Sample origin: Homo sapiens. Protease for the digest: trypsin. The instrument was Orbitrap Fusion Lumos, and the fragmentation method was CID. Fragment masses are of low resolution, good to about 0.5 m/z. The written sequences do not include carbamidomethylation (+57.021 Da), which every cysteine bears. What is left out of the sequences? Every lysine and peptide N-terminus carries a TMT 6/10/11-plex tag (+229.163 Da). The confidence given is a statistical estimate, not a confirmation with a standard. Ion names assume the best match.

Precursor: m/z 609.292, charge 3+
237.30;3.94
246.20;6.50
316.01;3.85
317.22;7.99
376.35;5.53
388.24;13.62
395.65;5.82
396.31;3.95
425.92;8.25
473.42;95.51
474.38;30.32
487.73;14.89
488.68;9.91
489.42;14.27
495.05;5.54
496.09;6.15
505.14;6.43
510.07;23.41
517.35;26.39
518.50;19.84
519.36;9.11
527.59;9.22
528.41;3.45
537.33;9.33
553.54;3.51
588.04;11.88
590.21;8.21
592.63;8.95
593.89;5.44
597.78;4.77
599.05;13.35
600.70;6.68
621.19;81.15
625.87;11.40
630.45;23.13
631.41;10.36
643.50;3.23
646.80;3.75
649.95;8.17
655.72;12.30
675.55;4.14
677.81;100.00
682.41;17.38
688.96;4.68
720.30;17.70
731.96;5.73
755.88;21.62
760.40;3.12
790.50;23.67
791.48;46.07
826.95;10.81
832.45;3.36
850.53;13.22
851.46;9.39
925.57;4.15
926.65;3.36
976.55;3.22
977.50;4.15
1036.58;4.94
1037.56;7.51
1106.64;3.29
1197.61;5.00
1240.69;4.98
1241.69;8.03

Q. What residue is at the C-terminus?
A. It is arginine (R).

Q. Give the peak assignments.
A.
246.20 y2
317.22 y3
388.24 y4
517.35 y5
630.45 y6
316.01 y6^2
790.50 y7
976.55 y8
850.53 b5
425.92 b5^2
1036.58 b6
599.05 b7^2
655.72 b8^2
720.30 b9^2
588.04 y10-H2O^2
832.45 b5-H2O
510.07 b6-H2O^2
631.41 y6 isotope

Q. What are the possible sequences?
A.
1. MLCDTWCIEAAAR: 0.99

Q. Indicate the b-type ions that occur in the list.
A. b5, b6, b7, b8 and b9.